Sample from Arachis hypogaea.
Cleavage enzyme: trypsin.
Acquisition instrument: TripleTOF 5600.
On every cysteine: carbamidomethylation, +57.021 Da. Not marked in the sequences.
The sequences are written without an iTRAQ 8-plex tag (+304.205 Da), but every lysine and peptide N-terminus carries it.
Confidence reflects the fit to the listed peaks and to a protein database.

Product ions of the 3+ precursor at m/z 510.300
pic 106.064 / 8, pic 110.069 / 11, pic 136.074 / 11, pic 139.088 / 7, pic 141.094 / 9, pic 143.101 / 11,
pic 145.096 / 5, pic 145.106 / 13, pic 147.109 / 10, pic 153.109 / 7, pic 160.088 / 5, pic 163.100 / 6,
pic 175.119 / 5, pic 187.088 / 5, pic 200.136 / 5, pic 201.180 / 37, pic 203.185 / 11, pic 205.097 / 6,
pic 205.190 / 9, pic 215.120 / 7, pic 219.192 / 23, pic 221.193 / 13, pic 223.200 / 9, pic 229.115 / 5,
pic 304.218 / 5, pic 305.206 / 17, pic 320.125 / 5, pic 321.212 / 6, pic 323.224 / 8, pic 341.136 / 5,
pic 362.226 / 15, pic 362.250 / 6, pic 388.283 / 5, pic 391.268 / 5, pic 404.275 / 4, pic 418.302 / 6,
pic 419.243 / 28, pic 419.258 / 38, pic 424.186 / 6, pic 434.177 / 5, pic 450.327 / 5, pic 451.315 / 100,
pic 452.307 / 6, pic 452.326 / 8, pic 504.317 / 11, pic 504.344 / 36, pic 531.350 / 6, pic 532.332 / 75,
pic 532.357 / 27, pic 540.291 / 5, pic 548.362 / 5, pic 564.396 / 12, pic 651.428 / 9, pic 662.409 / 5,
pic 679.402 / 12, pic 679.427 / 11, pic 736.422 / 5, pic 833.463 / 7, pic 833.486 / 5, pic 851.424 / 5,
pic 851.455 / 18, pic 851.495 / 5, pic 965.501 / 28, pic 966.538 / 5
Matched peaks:
205.097 → internal FG
362.226 → b1
391.268 → a2
419.258 → b2
451.315 → y1
504.344 → a3
532.332 → b3
564.396 → y2
679.402 → b4
736.422 → b5
833.463 → y5-NH3
851.455 → b6
965.501 → b7
Putative IDs:
#1 GGLFGDNIK: very high
Modifications: only the fixed ones | Theoretical neutral mass: 1527.8871 Da | Intensity explained: 44% | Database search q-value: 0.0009